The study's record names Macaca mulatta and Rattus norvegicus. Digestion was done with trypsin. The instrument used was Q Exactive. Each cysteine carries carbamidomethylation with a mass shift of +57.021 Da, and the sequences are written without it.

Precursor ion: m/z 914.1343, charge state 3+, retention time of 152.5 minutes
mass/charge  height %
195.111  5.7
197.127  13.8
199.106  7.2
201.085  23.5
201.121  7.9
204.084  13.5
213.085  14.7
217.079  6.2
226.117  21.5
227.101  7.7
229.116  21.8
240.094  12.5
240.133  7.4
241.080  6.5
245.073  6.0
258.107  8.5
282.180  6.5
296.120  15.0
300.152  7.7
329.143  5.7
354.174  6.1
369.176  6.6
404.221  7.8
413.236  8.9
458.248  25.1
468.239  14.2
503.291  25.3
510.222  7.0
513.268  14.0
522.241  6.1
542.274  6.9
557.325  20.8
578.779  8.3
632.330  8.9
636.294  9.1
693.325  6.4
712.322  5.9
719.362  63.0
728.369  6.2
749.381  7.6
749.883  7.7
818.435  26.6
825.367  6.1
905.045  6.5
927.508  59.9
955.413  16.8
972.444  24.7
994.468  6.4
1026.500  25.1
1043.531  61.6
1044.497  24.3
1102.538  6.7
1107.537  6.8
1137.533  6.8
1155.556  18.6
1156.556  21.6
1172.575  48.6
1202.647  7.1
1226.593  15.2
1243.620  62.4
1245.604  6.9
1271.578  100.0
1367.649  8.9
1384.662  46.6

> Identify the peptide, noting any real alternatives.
{"[Gln->pyro-Glu]-QKEVNENFAIDLIAEQPVSEVQTR": "99%"}

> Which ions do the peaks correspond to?
197.127 = int. PV, 201.085 = int. AE, 201.121 = int. EV-CO, 217.079 = int. SE, 226.117 = int. QP, 229.116 = int. EV, 240.094 = int. EQ-H2O, 240.133 = b2, 258.107 = int. EQ, 300.152 = int. AID, 329.143 = int. AEQ, 369.176 = b3, 404.221 = y3, 413.236 = int. AIDL, 458.248 = y8^2, 468.239 = b4, 503.291 = y4, 513.268 = y9-H2O^2, 522.241 = b9^2, 578.779 = b10^2, 632.330 = y5, 636.294 = b11^2, 693.325 = b6-H2O, 719.362 = y6, 749.381 = b13^2, 749.883 = b13^2+i, 818.435 = y7, 825.367 = b7, 955.413 = b8-NH3, 972.444 = b8, 1026.500 = y9-NH3, 1043.531 = y9, 1155.556 = y10-NH3, 1156.556 = b10, 1172.575 = y10, 1226.593 = y11-NH3, 1243.620 = y11, 1271.578 = b11, 1367.649 = b12-NH3, 1384.662 = b12

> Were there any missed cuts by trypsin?
Missed cleavage count: 1; located after K2.

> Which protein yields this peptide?
NADH:ubiquinone oxidoreductase subunit S6 (NDUFS6, A0A5F7ZIW4, Macaca mulatta), residues 60 to 83 (shared; other genes: 1).